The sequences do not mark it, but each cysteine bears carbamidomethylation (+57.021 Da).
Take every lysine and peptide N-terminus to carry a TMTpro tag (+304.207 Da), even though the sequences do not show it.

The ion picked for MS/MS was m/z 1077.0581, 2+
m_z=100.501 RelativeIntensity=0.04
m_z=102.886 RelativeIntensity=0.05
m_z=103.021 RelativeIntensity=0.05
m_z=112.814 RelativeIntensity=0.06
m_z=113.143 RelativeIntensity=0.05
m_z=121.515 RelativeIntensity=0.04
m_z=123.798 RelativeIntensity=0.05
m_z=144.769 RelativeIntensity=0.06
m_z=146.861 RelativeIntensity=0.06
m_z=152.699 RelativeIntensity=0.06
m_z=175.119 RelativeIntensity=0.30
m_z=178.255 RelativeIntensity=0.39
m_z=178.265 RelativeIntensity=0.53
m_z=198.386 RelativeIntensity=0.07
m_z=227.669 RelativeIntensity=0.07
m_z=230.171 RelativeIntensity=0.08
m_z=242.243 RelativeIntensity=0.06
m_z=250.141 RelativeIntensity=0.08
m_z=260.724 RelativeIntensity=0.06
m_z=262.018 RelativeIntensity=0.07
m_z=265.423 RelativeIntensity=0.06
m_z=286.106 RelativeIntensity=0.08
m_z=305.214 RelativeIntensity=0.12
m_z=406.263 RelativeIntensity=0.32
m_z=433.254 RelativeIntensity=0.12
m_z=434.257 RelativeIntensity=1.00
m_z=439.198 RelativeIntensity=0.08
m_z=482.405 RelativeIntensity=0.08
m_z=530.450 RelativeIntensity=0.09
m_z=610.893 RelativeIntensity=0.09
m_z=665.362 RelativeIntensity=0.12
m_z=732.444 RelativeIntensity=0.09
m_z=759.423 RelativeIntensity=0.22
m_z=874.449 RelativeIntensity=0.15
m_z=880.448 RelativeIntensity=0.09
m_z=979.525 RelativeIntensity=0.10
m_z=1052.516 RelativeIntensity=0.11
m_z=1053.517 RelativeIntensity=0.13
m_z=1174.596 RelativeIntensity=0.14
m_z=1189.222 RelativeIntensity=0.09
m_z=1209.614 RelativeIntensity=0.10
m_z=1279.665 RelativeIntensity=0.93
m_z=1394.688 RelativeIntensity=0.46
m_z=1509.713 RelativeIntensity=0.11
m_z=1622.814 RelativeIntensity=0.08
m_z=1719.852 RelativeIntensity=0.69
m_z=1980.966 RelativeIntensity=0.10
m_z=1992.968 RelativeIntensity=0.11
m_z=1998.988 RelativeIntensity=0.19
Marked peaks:
175.119 → y1
305.214 → intact tag
406.263 → a1
434.257 → b1
665.362 → y5
759.423 → b4
874.449 → b5
880.448 → y7
979.525 → y8
1174.596 → b9
1279.665 → y12
1394.688 → y13
1509.713 → y14
1622.814 → y15
1719.852 → y16
Candidate: EPLDDGGSVVTNYVVER (99%)
PTMs: only the fixed ones; Formula: C87[13C]7H150N22[15N]2O33; Precursor error: +2.0 ppm; Intensity explained: 59%; Cleavages seen: 9 of 16; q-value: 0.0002; Protein: Titin (Ttn, A2ASS6); Species: Mus musculus; Residues the ladder does not order: G6-V9, T11-N12, Y13-E16

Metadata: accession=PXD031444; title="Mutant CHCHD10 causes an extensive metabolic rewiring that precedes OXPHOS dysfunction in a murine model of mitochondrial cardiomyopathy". In terms of species, the sample is from Mus musculus. Sample conditions: material: heart. Digested with trypsin. The peptide ions were fragmented by HCD; the mass spectrometer was Orbitrap Fusion Lumos.